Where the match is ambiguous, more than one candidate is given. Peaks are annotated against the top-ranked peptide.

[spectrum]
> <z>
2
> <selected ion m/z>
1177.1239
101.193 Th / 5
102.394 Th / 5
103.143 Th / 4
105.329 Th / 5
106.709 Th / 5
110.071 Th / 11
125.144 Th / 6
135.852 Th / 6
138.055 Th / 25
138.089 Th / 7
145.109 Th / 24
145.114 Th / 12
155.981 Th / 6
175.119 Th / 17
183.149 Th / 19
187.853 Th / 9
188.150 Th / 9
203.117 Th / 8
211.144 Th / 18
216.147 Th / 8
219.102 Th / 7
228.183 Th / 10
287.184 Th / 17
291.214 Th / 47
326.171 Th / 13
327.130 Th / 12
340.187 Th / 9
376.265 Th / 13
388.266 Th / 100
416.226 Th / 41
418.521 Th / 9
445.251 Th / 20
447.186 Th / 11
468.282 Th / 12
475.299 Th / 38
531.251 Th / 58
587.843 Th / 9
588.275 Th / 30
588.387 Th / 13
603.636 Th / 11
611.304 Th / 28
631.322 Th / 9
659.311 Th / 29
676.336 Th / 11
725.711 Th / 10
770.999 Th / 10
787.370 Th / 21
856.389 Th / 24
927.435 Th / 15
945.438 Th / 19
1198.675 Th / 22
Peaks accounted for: 291.214: y1 +K[+144.1021] | 388.266: y2 +P | 475.299: y3 +S | 588.387: y4 +I | 1198.675: y10 | 216.147: b1 +[+144.1021]-A | 287.184: b2 +A | 416.226: b3 +E | 531.251: b4 +N[+0.9840] | 588.275: b5 +G | 659.311: b6 +A | 787.370: b7 +Q | 945.438: b9 +SA | 856.389: b8-H2O | 927.435: b9-H2O | 188.150: a1 | 183.149: internal PL-CO | 211.144: internal PL | 340.187: internal PLE | 611.304: internal PLEGVD | 145.109: cleaved tag
Interpretation: [+144.1021]-AAEN[+0.9840]GAQSAPLPLEGVDISPK[+144.1021] (0.99)
Modifications: an iTRAQ 4-plex tag on the N-terminus, deamidation on N4 and an iTRAQ 4-plex tag on K21; Chemical formula: C97[13C]6H169N25[15N]2O35; Theoretical neutral mass: 2352.2416 Da; Explained intensity: 67%; Source protein: Peptidyl-prolyl cis-trans isomerase FKBP4 (Fkbp4, P30416); Protein positions: 8-28; Measured neutral mass: 2352.233 Da; Order taken from the database: S8-A9, P10-L11, P12-D17

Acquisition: Species of origin: Mus musculus. Recorded for this sample: material: sperm; itraq mix: Cmtm4 knockout and wild type. Proteolytic enzyme: trypsin. Recorded on Q Exactive.